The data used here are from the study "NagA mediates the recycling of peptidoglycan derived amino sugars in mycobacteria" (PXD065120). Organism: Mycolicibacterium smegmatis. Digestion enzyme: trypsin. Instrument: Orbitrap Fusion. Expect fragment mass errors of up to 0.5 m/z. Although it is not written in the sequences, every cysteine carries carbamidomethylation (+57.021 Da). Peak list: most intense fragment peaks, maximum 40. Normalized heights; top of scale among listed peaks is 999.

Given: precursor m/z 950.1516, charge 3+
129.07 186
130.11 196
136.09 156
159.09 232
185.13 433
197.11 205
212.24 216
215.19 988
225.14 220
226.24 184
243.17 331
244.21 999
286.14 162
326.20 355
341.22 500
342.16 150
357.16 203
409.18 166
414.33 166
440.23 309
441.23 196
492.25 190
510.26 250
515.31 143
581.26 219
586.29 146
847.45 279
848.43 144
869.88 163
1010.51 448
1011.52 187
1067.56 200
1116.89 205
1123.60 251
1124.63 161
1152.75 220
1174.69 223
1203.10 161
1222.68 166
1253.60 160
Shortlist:
#1 ELTTTAVDFDHPLWVLYSSGTTGLPK, 90%
Modifications: none; Molecular formula: C131H198N30O41; Calculated monoisotopic mass: 2847.4331 Da; Mass error: -0.0 ppm; Matched intensity: 62%; Source protein: Acetoacetyl-CoA synthase (MSMEG_6024, A0R511); Position in protein: 246-271; Species: Mycolicibacterium smegmatis
Marked peaks: y1-H2O at 129.07, y1-NH3 at 130.11, imm. Y at 136.09, imm. W at 159.09, a2 at 215.19, b2-H2O at 225.14, b2 at 243.17, y2 at 244.21, b3-H2O at 326.20, y3 at 357.16, y4 at 414.33, y5 at 515.31, y16^3 at 586.29, y9 at 847.45, y9+i at 848.43, y10 at 1010.51, y10+i at 1011.52, y20^2 or b20^2 at 1116.89, y11 at 1123.60, y11+i at 1124.63, y22^2 at 1203.10, y12 at 1222.68, y23^2 at 1253.60